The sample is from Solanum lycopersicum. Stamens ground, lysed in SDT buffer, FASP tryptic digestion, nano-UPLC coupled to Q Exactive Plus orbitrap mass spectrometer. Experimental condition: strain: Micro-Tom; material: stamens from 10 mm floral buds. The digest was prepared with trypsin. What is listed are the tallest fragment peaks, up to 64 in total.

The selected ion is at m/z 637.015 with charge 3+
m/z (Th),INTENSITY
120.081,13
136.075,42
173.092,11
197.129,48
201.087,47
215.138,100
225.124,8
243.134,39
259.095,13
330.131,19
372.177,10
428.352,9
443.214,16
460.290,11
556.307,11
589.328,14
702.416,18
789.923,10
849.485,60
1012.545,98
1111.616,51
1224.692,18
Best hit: ELAEELLVYFIEQGKK [confident]
Molecular formula: C89H141N19O27
Monoisotopic mass: 1908.0244 Da
Share of listed intensity explained: 91%
Bond coverage: 9 of 15
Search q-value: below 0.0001
Precursor neutral mass: 1908.023 Da
Residues whose order the peaks leave open: E1-L2, A3-E4, E5-L6, Q13-K16
Peak labels: {"120.08": "imm. F", "136.08": "imm. Y", "173.09": "int(AE-CO)", "201.09": "int(AE)", "215.14": "a2+", "225.12": "b2-H2O+", "243.13": "b2+", "259.10": "int(EE)", "330.13": "int(AEE)", "372.18": "int(EEL)", "443.21": "b4+", "460.29": "y4+", "556.31": "y9++", "589.33": "y5+", "702.42": "y6+", "789.92": "y13-NH3++", "849.49": "y7+", "1012.55": "y8+", "1111.62": "y9+", "1224.69": "y10+"}